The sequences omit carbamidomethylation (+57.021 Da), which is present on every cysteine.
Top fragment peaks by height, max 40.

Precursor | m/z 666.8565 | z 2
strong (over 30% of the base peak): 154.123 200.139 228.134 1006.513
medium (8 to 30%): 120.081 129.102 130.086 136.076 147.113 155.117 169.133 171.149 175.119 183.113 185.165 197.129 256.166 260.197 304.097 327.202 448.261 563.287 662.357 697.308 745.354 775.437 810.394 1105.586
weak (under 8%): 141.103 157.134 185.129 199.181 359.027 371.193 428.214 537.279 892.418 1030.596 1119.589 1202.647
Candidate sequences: {"NIVPVLCGSAFR": "near certain"}
Precursor error: -2.7 ppm; Stretches of unproven order: N1-I2, P4-V5, G8-F11
Marked peaks: 120.081 -> immonium F, 169.133 -> internal VP-CO, 175.119 -> y1, 197.129 -> internal VP, 200.139 -> a2, 228.134 -> b2, 327.202 -> b3, 537.279 -> y5, 697.308 -> y6, 810.394 -> y7, 1006.513 -> y9, 1105.586 -> y10

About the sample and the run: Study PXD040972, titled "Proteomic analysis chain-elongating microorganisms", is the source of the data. Sample conditions: organism: Clostridium kluyveri-dominated enrichment culture; material: cell pellet; medium: mineral medium. Proteolysis was carried out with trypsin. Acquisition: HCD on Q Exactive.